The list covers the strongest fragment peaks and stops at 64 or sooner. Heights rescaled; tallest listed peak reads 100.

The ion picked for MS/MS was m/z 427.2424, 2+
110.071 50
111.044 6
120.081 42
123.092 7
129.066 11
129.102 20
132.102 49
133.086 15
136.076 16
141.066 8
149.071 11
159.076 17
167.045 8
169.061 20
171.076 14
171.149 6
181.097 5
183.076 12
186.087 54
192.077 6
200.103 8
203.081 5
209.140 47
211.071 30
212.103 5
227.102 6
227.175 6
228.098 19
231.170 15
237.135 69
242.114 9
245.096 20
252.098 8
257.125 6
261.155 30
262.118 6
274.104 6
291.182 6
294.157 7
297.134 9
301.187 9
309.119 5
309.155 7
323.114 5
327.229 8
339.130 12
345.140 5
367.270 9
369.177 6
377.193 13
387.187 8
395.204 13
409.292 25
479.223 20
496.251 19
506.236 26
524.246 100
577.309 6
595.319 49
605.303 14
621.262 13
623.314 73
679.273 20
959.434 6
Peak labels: 132.10 -> y1; 231.17 -> y2; 237.14 -> b2; 294.16 -> b3; 395.20 -> b4; 524.25 -> b5; 623.31 -> b6; 377.19 -> b4-H2O; 506.24 -> b5-H2O; 605.30 -> b6-H2O; 209.14 -> a2; 496.25 -> a5; 595.32 -> a6; 141.07 -> int(GT-H2O); 159.08 -> int(GT); 387.19 -> int(VGTE); 110.07 -> imm. H
Assignment: HVGTEVVL
P(correct): 99%
Modifications: none
Molecular formula: C38H64N10O12
Theoretical neutral mass: 852.4705 Da
Error: -0.3 ppm
Cleavages seen: 6 of 7
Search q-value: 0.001
Protein's organism: Homo sapiens
Order not shown by the fragments: H1-V2

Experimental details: Derived from Homo sapiens. Recorded for this sample: material: lung tumor tissue; clinical group: non-small cell lung carcinoma; extract: MHC class I immunoprecipitation (W6/32), eluted peptides. A protease was not used on the sample before the peptides were measured. Tandem mass spectra were obtained on orbitrap.